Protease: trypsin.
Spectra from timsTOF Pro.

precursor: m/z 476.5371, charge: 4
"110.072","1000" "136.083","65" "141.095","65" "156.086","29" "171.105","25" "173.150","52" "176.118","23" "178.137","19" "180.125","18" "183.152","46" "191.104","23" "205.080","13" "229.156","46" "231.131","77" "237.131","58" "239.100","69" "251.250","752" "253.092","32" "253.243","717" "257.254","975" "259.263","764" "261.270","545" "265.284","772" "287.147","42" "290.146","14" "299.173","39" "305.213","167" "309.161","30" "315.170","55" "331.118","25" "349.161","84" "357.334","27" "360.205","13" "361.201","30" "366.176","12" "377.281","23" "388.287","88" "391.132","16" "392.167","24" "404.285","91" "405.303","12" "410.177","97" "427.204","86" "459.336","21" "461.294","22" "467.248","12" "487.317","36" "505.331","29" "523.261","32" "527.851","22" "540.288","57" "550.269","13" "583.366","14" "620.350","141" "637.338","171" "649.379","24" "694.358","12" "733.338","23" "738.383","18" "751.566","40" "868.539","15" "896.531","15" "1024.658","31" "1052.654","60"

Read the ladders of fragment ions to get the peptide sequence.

Precursor: m/z 476.5371; charge: 4+; neutral mass: 1902.119 Da.

Reading the y ions from the C-terminus, with water plus a proton (19.018) as the start:
y2 290.146: +271.128 = a mass that would fit D + R
y3 427.204: +137.058 = H
y4 540.288: +113.084 = L/I
y5 637.338: +97.050 = P
y6 738.383: +101.045 = T
From the final y ion to the whole peptide (MH+): 1164.74 = residues not identified by this step

b ions, from the N-terminus, starting at a proton (1.007):
b1 404.285: +403.278 = V with the terminal +304.21
b2 505.331: +101.046 = T
b3 620.350: +115.019 = D
b4 1052.654: +432.304 = K(+304.21)

Between the cleavages of b 1052.654 and y 738.383, by the precursor mass: 113.10 = L/I

These singly charged ions give only part of the sequence: (tmtpro)-VTDK(tmtpro)LTPLH[gap 271.128]. Leu and Ile weigh the same, so both are written L.

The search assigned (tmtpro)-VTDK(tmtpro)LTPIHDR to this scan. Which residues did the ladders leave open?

- DR: calculated 271.128, observed 271.128
The peptide's calculated mass is 1902.118 Da.

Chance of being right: 99%
Fragment assignments: 110.072 imm(H) | 637.338 y5 | 305.213 intact tag | 620.350 b3 | 410.177 y3-NH3 | 404.285 b1 | 427.204 y3 | 1052.654 b4 | 540.288 y4 | 487.317 b2-H2O | 523.261 y4-NH3 | 1024.658 a4 | 505.331 b2 | 649.379 internal TDK(tmtpro) | 738.383 y6 | 290.146 y2 | 583.366 b5++ | 366.176 internal IHD